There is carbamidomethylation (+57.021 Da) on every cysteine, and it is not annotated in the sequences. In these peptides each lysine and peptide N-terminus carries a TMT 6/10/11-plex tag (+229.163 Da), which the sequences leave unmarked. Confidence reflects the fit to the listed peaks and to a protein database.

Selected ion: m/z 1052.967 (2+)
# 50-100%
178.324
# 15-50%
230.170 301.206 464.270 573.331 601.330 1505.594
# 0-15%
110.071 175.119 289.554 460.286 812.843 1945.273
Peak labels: 175.119 [y1] | 301.206 [b1] | 464.270 [b2] | 601.330 [b3] | 573.331 [a3] | 110.071 [imm. H] | 230.170 [cleaved tag]
Best hit: AYHPHCFTCVMCHR
Confidence in the match: strong, 90%
PTMs: only the fixed ones | Chemical formula: C87[13C]4H134N27[15N]O22S4 | Explained intensity: 49% | From protein: Lipoma-preferred partner (LPP, Q93052) | Location: 494-507 | Organism: Homo sapiens | Precursor neutral mass: 2103.919 Da

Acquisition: Species of origin: Homo sapiens. Sample details: material: cultured cells. For digestion, trypsin was used. Which instrument and fragmentation? Orbitrap Fusion Lumos and HCD.